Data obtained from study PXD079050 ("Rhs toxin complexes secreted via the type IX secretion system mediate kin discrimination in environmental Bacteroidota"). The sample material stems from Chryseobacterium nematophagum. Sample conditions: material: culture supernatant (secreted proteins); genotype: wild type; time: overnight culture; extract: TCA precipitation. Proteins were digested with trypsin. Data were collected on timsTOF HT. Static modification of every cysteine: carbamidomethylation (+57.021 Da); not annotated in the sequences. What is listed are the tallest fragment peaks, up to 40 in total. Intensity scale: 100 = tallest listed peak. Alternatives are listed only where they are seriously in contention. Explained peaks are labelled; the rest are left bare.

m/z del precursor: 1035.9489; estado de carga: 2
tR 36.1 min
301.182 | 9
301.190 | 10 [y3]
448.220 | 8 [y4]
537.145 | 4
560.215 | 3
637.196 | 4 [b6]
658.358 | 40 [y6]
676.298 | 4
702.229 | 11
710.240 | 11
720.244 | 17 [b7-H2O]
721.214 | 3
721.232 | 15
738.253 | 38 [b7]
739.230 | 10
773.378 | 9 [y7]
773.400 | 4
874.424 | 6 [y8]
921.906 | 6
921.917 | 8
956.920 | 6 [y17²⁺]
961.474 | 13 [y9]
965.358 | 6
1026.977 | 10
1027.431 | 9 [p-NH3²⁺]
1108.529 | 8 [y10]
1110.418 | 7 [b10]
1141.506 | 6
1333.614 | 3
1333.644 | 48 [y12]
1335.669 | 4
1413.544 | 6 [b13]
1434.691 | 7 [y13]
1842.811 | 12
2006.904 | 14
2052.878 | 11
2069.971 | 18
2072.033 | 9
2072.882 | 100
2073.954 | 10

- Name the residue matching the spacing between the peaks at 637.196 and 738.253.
  It works out to 101.057, which fits threonine (T) (residue mass 101.048).

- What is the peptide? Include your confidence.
  ASCGCTTPQFSTDPIM(ox)PGK, probability 99%

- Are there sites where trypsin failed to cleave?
  It has none.

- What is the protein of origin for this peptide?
  DUF1573 domain-containing protein (D1631_06725, A0A3M7TDI0), residues 61 to 79 (not unique: other genes encoding it, 1).